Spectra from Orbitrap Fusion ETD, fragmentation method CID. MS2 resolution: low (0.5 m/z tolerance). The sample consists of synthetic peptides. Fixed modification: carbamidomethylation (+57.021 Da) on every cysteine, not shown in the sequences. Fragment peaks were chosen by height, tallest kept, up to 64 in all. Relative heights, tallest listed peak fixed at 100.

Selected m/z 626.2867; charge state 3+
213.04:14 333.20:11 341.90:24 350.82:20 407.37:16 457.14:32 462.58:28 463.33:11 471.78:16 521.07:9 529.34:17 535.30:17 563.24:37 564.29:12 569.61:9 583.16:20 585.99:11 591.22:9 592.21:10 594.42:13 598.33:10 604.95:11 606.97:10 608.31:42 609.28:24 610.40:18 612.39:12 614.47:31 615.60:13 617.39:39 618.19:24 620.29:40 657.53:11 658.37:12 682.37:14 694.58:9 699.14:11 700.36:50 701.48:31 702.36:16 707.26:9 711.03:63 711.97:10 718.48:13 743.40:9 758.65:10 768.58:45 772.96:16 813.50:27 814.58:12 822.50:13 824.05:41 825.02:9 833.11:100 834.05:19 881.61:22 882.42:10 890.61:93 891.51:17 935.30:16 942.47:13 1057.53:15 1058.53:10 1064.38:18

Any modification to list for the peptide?
No, there is none to report.

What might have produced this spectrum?
PDEDYSLDEIHTEVSK [almost certain, 99%]

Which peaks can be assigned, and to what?
b2 at 213.04, y3 at 333.20, y6++ at 350.82, y7++ at 407.37, b4 at 457.14, y8++ at 471.78, y9++ at 529.34, y5 at 563.24, y5 isotope at 564.29, y10++ at 585.99, y6-H2O at 682.37, y6 at 700.36, b6 at 707.26, y12++ at 711.03, y13++ at 768.58, b13++ at 772.96, y7 at 813.50, y7 isotope at 814.58, b14++ at 822.50, y14++ at 833.11, y15++ at 890.61, b8 at 935.30, y8 at 942.47, y9 at 1057.53, y9 isotope at 1058.53, b9 at 1064.38

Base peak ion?
Peak at m/z 833.11, assigned y14++: the last 14 residues (EDYSLDEIHTEVSK), charge 2+.

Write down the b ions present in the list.
b2, b4, b6, b8, b9, b13 and b14.

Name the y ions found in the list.
y3, y5, y6, y7, y8, y9, y10, y12, y13, y14 and y15.